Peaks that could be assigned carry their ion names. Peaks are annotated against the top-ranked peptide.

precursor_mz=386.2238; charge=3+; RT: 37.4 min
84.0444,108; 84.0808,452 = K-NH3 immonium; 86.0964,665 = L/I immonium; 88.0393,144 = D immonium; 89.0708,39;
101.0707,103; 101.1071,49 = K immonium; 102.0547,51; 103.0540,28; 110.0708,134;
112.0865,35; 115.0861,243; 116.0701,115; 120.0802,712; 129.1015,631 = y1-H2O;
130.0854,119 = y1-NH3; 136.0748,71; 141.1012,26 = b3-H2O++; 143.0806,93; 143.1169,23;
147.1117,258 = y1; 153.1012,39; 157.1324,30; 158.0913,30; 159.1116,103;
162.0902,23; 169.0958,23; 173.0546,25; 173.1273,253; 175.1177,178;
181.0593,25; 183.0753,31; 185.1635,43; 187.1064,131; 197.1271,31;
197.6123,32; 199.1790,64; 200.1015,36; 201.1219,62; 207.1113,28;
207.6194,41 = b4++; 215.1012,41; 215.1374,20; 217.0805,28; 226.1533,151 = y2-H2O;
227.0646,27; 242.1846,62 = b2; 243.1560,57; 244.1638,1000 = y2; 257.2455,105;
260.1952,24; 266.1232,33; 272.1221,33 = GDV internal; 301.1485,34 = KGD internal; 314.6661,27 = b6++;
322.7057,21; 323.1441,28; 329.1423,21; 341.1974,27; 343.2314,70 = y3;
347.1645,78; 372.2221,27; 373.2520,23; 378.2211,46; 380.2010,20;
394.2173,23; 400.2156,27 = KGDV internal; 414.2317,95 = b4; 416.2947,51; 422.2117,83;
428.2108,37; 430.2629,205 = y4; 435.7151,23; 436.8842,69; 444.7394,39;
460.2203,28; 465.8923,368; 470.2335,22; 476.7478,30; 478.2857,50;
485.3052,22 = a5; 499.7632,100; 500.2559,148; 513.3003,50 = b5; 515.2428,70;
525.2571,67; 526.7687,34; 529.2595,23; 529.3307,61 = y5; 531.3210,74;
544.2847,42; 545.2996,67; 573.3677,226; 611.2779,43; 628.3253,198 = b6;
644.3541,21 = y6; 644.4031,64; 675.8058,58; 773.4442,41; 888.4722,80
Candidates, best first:
* LKGDVDVSVPK (almost certain, 99%)
PTMs: none
Theoretical neutral mass: 1155.6499 Da
Precursor mass error: -0.3 ppm
Intensity explained: 45%
Backbone bonds with an ion: 8 of 10
Protein match: AHNAK nucleoprotein (AHNAK, A0A671VWS5)
Protein positions: 3061-3071
Protein's organism: Sparus aurata
Apparently also in the isolation window: AAQDELDRLK, 3+, precursor 386.87. Ions: b2 143.0806, y2 260.1952, y3 416.2947, y4 531.3210, y5 644.4031, y6 773.4442, y7 888.4722

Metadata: The sample derives from Sparus aurata. Sample conditions: material: skin mucus; treatment: hypoxia. Enzyme: trypsin. Instrument = Q Exactive.